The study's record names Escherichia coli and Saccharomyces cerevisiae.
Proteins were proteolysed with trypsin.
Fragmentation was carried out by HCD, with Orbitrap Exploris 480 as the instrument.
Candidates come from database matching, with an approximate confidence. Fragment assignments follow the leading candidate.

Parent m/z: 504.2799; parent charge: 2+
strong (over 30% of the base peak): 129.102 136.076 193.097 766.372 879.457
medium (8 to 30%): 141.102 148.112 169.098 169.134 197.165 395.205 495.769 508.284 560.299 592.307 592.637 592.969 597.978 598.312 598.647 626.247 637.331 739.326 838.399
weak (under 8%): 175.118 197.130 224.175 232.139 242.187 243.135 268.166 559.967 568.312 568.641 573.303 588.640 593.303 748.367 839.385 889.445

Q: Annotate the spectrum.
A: {"175.118": "y(1)", "232.139": "y(2)", "395.205": "y(3)", "508.284": "y(4)", "637.331": "y(5)", "766.372": "y(6)", "879.457": "y(7)", "242.187": "b(2)", "748.367": "y(6)-H2O", "224.175": "b(2)-H2O", "495.769": "precursor-NH3++", "243.135": "int LE", "136.076": "immonium Y"}

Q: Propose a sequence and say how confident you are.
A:
- KLEEIYGR, probability 99%